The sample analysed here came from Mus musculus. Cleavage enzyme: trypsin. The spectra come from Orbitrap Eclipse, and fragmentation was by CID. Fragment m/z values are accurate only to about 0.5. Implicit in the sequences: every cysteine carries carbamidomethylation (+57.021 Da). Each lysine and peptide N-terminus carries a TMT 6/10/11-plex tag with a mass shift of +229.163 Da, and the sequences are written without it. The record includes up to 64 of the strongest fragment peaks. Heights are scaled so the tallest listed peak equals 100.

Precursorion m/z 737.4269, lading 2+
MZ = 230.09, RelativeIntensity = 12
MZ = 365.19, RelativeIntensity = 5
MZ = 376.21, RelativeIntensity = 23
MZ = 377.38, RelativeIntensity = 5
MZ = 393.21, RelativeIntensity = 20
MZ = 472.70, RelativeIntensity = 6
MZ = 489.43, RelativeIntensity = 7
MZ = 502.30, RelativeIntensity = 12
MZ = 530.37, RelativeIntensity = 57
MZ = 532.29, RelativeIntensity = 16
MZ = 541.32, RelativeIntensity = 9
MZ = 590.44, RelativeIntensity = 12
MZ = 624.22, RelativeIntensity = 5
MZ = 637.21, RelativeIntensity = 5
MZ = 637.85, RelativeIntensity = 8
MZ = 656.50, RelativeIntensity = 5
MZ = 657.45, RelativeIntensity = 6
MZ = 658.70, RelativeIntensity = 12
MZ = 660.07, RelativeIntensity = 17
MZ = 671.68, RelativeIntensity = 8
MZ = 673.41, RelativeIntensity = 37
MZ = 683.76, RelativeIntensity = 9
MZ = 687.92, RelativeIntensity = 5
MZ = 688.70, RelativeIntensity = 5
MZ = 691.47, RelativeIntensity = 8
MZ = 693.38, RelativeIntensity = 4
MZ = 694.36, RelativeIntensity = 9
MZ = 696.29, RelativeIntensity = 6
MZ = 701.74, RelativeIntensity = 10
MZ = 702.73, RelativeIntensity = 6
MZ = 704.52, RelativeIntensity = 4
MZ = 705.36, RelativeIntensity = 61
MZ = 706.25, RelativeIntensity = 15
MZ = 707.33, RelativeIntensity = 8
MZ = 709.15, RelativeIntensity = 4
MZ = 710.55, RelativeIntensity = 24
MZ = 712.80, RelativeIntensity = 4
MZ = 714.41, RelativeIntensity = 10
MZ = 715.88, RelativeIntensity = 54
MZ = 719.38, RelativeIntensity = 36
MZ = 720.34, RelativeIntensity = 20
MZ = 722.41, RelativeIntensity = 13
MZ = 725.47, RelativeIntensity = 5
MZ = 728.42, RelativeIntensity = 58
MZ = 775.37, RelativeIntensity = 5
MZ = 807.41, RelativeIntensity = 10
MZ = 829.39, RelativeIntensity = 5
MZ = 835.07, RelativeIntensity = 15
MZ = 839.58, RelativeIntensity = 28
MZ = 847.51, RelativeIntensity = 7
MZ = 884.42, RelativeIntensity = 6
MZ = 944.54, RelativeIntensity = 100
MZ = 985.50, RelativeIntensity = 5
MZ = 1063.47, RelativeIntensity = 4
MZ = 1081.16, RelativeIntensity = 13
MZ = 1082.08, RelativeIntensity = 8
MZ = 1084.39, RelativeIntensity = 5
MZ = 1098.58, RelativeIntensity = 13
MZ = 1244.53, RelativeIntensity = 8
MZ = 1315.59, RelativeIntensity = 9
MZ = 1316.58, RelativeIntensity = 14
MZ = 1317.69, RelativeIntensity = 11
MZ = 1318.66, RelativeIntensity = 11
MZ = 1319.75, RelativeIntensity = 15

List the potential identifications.
1. YHPQETLK 0.99

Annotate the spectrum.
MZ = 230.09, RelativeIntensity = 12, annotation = n/a
MZ = 365.19, RelativeIntensity = 5, annotation = a1
MZ = 376.21, RelativeIntensity = 23, annotation = y1
MZ = 377.38, RelativeIntensity = 5, annotation = y1+i
MZ = 393.21, RelativeIntensity = 20, annotation = b1
MZ = 472.70, RelativeIntensity = 6, annotation = y6^2
MZ = 489.43, RelativeIntensity = 7, annotation = y2
MZ = 502.30, RelativeIntensity = 12, annotation = a2
MZ = 530.37, RelativeIntensity = 57, annotation = b2
MZ = 532.29, RelativeIntensity = 16, annotation = y7-18^2
MZ = 541.32, RelativeIntensity = 9, annotation = y7^2
MZ = 590.44, RelativeIntensity = 12, annotation = y3
MZ = 624.22, RelativeIntensity = 5, annotation = n/a
MZ = 637.21, RelativeIntensity = 5, annotation = n/a
MZ = 637.85, RelativeIntensity = 8, annotation = n/a
MZ = 656.50, RelativeIntensity = 5, annotation = n/a
MZ = 657.45, RelativeIntensity = 6, annotation = n/a
MZ = 658.70, RelativeIntensity = 12, annotation = n/a
MZ = 660.07, RelativeIntensity = 17, annotation = n/a
MZ = 671.68, RelativeIntensity = 8, annotation = n/a
MZ = 673.41, RelativeIntensity = 37, annotation = n/a
MZ = 683.76, RelativeIntensity = 9, annotation = n/a
MZ = 687.92, RelativeIntensity = 5, annotation = n/a
MZ = 688.70, RelativeIntensity = 5, annotation = n/a
MZ = 691.47, RelativeIntensity = 8, annotation = n/a
MZ = 693.38, RelativeIntensity = 4, annotation = n/a
MZ = 694.36, RelativeIntensity = 9, annotation = n/a
MZ = 696.29, RelativeIntensity = 6, annotation = n/a
MZ = 701.74, RelativeIntensity = 10, annotation = n/a
MZ = 702.73, RelativeIntensity = 6, annotation = n/a
MZ = 704.52, RelativeIntensity = 4, annotation = n/a
MZ = 705.36, RelativeIntensity = 61, annotation = n/a
MZ = 706.25, RelativeIntensity = 15, annotation = n/a
MZ = 707.33, RelativeIntensity = 8, annotation = n/a
MZ = 709.15, RelativeIntensity = 4, annotation = n/a
MZ = 710.55, RelativeIntensity = 24, annotation = n/a
MZ = 712.80, RelativeIntensity = 4, annotation = n/a
MZ = 714.41, RelativeIntensity = 10, annotation = n/a
MZ = 715.88, RelativeIntensity = 54, annotation = n/a
MZ = 719.38, RelativeIntensity = 36, annotation = y4
MZ = 720.34, RelativeIntensity = 20, annotation = y4+i
MZ = 722.41, RelativeIntensity = 13, annotation = n/a
MZ = 725.47, RelativeIntensity = 5, annotation = n/a
MZ = 728.42, RelativeIntensity = 58, annotation = precursor-18^2
MZ = 775.37, RelativeIntensity = 5, annotation = n/a
MZ = 807.41, RelativeIntensity = 10, annotation = n/a
MZ = 829.39, RelativeIntensity = 5, annotation = y5-18
MZ = 835.07, RelativeIntensity = 15, annotation = n/a
MZ = 839.58, RelativeIntensity = 28, annotation = n/a
MZ = 847.51, RelativeIntensity = 7, annotation = y5
MZ = 884.42, RelativeIntensity = 6, annotation = b5
MZ = 944.54, RelativeIntensity = 100, annotation = y6
MZ = 985.50, RelativeIntensity = 5, annotation = b6
MZ = 1063.47, RelativeIntensity = 4, annotation = n/a
MZ = 1081.16, RelativeIntensity = 13, annotation = n/a
MZ = 1082.08, RelativeIntensity = 8, annotation = n/a
MZ = 1084.39, RelativeIntensity = 5, annotation = n/a
MZ = 1098.58, RelativeIntensity = 13, annotation = b7
MZ = 1244.53, RelativeIntensity = 8, annotation = n/a
MZ = 1315.59, RelativeIntensity = 9, annotation = n/a
MZ = 1316.58, RelativeIntensity = 14, annotation = n/a
MZ = 1317.69, RelativeIntensity = 11, annotation = n/a
MZ = 1318.66, RelativeIntensity = 11, annotation = n/a
MZ = 1319.75, RelativeIntensity = 15, annotation = n/a

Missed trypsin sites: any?
No, none.

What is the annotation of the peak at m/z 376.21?
m/z 376.21 represents y1, namely the last residue (K), charge 1+.

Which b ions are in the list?
b1, b2, b5, b6 and b7.

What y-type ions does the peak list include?
y1, y2, y3, y4, y5, y6 and y7.